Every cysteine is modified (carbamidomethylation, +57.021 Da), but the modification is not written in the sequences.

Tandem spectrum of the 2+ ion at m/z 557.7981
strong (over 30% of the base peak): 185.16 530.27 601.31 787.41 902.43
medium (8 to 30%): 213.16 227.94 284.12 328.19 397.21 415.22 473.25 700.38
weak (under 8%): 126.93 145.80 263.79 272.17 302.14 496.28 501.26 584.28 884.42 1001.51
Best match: LVDSVAGGPGSR
Certainty: 0.99
Other candidates: n/a
Modified residues: none; Elemental formula: C46H79N15O17; Precursor mass error: +3.4 ppm; Intensity explained: 91%; Backbone bonds with an ion: 7 of 11; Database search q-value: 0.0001
Matched peaks:
185.16: a2
213.16: b2
284.12: internal-VDS-H2O
302.14: internal-VDS
328.19: b3
397.21: b4-H2O
415.22: b4
473.25: y5
496.28: b5-H2O
501.26: y11²⁺
530.27: y6
584.28: y7-NH3
601.31: y7
700.38: y8
787.41: y9
884.42: y10-H2O
902.43: y10
1001.51: y11

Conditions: Species in the dataset: Mus musculus and Heterocephalus glaber. Recorded for this sample: extract: in-gel tryptic digest. Digestion: trypsin. The spectra come from Orbitrap Exploris 480, and fragmentation was by HCD.